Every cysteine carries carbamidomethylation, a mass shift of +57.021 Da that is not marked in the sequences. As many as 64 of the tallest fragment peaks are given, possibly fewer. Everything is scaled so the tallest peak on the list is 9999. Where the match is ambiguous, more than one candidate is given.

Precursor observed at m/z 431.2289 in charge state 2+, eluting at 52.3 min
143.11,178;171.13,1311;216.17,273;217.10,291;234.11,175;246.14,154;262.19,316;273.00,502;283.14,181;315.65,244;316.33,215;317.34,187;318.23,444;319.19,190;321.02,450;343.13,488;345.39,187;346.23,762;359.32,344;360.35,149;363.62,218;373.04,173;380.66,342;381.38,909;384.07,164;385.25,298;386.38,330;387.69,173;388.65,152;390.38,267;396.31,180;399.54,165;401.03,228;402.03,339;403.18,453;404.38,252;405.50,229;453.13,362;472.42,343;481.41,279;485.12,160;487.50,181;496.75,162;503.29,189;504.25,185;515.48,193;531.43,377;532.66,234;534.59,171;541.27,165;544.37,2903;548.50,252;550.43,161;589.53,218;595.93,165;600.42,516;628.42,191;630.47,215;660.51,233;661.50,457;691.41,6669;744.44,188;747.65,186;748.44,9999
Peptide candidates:
1. IGFYFSK - confident, 98%
Elemental formula: C44H60N8O10
Calculated monoisotopic mass: 860.4432 Da
Precursor mass error: +0.0 ppm
Fragment ions:
| m/z | ion |
|---|---|
| 171.13 | b2 |
| 216.17 | y2-H2O |
| 217.10 | y2-NH3 |
| 318.23 | b3 |
| 346.23 | y5++ |
| 381.38 | y3 |
| 481.41 | b4 |
| 544.37 | y4 |
| 600.42 | a5 |
| 691.41 | y5 |
| 748.44 | y6 |

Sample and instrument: Digestion was done with trypsin. MS2 resolution: low (0.5 m/z tolerance).